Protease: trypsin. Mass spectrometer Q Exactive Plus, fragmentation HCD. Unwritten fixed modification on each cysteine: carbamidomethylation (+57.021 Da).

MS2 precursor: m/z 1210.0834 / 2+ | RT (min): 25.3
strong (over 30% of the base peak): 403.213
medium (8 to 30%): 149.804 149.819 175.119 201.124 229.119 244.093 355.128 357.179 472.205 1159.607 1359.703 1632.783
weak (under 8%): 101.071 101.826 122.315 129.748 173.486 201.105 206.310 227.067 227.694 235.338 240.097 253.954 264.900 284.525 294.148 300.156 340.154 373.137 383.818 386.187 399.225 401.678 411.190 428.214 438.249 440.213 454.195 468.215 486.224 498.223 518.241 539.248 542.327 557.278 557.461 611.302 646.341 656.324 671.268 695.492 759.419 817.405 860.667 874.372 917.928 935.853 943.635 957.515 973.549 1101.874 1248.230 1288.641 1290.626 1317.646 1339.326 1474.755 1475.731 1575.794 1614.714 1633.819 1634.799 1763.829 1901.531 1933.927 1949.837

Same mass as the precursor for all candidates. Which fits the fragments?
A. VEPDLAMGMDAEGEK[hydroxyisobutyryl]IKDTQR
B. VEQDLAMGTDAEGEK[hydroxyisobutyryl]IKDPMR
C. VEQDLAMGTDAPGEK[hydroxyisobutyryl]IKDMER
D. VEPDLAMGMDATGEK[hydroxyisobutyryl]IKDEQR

VEQDLAMGTDAEGEK[hydroxyisobutyryl]IKDPMR, labeled B.

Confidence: probable
Ion assignments: [(403.213, "y3"), (244.093, "QD internal"), (229.119, "b2"), (355.128, "EQD-H2O internal"), (175.119, "y1"), (472.205, "b4"), (357.179, "b3"), (1159.607, "y9"), (1359.703, "y11"), (1632.783, "y14"), (201.124, "a2"), (373.137, "EQD internal"), (300.156, "DLA internal"), (759.419, "y6"), (428.214, "QDLA internal"), (973.549, "y7"), (656.324, "b6"), (101.071, "Imm-Q"), (646.341, "y5"), (518.241, "y4"), (386.187, "y3-NH3"), (1763.829, "y15"), (1288.641, "y10"), (340.154, "b3-NH3"), (454.195, "b4-H2O"), (917.928, "y16++"), (1575.794, "y13")]